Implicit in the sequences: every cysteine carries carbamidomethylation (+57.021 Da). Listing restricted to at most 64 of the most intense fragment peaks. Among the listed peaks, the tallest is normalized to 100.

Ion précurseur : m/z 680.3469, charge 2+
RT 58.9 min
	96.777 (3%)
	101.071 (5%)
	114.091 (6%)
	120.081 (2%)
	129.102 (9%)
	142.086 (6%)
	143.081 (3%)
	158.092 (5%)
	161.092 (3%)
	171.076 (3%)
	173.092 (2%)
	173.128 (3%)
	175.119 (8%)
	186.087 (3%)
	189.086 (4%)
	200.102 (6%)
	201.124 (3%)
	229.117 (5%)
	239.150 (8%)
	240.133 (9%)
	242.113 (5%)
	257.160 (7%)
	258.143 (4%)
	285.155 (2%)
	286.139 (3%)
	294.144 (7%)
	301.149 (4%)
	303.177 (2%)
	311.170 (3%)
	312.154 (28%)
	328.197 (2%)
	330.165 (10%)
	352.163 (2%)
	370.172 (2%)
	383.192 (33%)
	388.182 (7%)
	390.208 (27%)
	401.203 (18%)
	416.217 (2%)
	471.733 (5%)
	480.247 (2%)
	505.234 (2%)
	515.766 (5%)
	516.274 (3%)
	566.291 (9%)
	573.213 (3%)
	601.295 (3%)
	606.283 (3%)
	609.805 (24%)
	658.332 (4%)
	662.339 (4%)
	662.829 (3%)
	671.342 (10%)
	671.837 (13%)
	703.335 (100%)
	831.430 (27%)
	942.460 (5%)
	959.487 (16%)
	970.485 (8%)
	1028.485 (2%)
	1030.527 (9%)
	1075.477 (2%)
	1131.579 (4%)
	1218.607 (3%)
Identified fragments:
m/z 101.071: Q immonium
m/z 114.091: a1
m/z 142.086: b1
m/z 158.092: y1-NH3
m/z 161.092: int. ST-CO
m/z 171.076: int. ST-H2O
m/z 173.092: int. TA
m/z 175.119: y1
m/z 189.086: int. ST
m/z 200.102: int. AQ
m/z 201.124: a2
m/z 229.117: b2
m/z 257.160: int. QK
m/z 301.149: int. TAQ
m/z 303.177: y2
m/z 312.154: b3-H2O
m/z 328.197: int. AQK
m/z 330.165: b3
m/z 383.192: b4-H2O
m/z 388.182: int. STAQ
m/z 390.208: y3
m/z 401.203: b4
m/z 416.217: y7(2+)
m/z 471.733: y8-NH3(2+)
m/z 480.247: y8(2+)
m/z 505.234: y4
m/z 515.766: y9(2+)
m/z 566.291: y10(2+)
m/z 601.295: y11-NH3(2+)
m/z 606.283: y5
m/z 609.805: y11(2+)
m/z 671.342: precursor-H2O(2+)
m/z 671.837: precursor-NH3(2+)
m/z 703.335: y6
m/z 831.430: y7
m/z 942.460: y8-NH3
m/z 959.487: y8
m/z 970.485: b9
m/z 1030.527: y9
m/z 1131.579: y10
m/z 1218.607: y11
Ranking:
  (ac)-VSTAQKPTDSQR [99%]
Modifications: acetylation on the N-terminus; Precursor mass error: +0.2 ppm; Share of listed intensity explained: 83%; Cleavages seen: 11 of 11; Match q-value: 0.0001; Measured neutral mass: 1358.679 Da

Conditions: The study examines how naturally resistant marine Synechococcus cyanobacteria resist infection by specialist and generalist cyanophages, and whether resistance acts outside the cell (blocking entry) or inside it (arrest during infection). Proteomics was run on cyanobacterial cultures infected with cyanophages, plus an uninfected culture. Conditions of this sample: organism: Synechococcus; treatment: cyanophage infection. Digested with trypsin. Peptides were fragmented with HCD and the spectra were recorded on Q Exactive.